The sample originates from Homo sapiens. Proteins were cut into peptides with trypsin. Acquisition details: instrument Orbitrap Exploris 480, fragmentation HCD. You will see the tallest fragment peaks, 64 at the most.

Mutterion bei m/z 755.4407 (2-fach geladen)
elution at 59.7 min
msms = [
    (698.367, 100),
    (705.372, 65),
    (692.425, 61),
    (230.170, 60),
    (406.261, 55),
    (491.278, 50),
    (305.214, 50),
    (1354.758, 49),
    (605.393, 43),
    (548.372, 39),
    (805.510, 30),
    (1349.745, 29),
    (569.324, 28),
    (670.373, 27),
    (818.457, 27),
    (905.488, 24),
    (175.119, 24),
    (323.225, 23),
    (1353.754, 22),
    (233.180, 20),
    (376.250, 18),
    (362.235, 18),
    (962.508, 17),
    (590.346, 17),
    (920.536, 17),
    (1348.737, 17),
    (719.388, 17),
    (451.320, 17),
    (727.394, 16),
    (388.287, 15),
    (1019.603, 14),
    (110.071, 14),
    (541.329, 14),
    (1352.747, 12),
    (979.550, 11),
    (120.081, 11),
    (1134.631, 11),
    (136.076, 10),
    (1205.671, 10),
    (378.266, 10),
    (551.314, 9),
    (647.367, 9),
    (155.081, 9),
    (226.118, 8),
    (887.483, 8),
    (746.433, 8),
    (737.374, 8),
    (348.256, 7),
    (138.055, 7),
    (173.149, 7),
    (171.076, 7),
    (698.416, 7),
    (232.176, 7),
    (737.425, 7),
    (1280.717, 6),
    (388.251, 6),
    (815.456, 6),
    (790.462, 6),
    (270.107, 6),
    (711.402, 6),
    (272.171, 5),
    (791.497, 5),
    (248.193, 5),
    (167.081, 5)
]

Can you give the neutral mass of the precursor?
With 1.00728 as the proton mass, (m/z − 1.00728) × 2 = 1508.867 Da.

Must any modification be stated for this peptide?
Yes, the peptide has a TMTpro tag on the N-terminus and a TMTpro tag on K9.

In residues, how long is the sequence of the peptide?
It has 9 residues.

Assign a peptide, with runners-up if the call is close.
[TMTpro]-ADVDISGPK[TMTpro] (very high)

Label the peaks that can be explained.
{"451.320": "y1 +K[TMTpro]", "548.372": "y2 +P", "605.393": "y3 +G", "692.425": "y4 +S", "805.510": "y5 +I", "920.536": "y6 +D", "1019.603": "y7 +V", "1134.631": "y8 +D", "376.250": "b1 +[TMTpro]-A", "491.278": "b2 +D", "590.346": "b3 +V", "705.372": "b4 +D", "818.457": "b5 +I", "905.488": "b6 +S", "962.508": "b7 +G", "887.483": "b6-H2O", "348.256": "a1", "790.462": "a5", "746.433": "precursor-H2O²⁺", "305.214": "whole tag"}

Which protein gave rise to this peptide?
Neuroblast differentiation-associated protein AHNAK (AHNAK, Q09666), residues 776 to 784.

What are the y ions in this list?
y1, y2, y3, y4, y5, y6, y7 and y8.

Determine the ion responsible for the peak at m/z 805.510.
It is y5 at m/z 805.510: the last 5 residues (ISGPK), charge 1+.

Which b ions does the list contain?
b1, b2, b3, b4, b5, b6 and b7.